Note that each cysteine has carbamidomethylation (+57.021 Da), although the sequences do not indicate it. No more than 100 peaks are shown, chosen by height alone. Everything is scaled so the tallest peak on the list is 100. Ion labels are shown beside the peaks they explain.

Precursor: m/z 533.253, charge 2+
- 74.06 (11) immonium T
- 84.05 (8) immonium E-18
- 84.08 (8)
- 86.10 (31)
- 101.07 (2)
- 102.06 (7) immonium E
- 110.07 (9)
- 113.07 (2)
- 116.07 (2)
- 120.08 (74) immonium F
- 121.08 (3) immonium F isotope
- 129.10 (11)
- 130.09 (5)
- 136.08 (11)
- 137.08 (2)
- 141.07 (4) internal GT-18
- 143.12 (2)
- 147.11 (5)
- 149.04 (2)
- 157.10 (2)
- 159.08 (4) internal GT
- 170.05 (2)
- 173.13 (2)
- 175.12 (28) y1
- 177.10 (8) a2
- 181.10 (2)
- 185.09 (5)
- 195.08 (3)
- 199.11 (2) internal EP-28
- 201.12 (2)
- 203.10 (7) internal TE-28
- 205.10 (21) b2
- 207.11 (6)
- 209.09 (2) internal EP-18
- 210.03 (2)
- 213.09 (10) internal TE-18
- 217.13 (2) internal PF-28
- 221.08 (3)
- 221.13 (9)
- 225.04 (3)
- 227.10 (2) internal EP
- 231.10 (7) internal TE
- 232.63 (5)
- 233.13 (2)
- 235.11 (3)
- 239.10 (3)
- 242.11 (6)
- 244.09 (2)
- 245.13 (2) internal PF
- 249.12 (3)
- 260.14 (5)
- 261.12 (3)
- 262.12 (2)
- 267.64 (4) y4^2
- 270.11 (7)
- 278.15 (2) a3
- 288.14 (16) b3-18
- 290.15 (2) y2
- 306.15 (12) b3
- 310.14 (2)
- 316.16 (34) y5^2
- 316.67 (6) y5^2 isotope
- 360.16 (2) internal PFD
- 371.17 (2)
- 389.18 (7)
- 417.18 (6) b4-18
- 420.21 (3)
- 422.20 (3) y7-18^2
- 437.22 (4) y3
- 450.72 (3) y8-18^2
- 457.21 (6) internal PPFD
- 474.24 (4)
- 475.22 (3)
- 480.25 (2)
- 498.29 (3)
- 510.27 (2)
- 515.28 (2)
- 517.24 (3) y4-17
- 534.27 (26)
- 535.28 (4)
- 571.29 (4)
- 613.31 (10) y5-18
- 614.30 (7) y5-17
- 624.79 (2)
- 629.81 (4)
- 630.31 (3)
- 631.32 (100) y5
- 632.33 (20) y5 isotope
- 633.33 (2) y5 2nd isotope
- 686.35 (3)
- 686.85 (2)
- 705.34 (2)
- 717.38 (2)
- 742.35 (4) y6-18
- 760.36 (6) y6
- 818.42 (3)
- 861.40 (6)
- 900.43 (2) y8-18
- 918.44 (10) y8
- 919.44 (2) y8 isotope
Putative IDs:
1. FGTEPPFDR	99%
Modifications: none
Elemental formula: C49H68N12O15
Monoisotopic mass: 1064.4927 Da
Share of listed intensity explained: 64%
From protein: Holocytochrome c-type synthase (FUG_LOCUS768, A0A2H3FLP2)
Residues: 230-238
Taxon: Gibberella zeae
Precursor neutral mass: 1064.491 Da

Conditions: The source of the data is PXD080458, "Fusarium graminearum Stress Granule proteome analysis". The sample was prepared from Fusarium graminearum. The sample: extract: stress granule-enriched fraction. Enzymatic digestion was performed using trypsin. Acquisition was done on Q Exactive.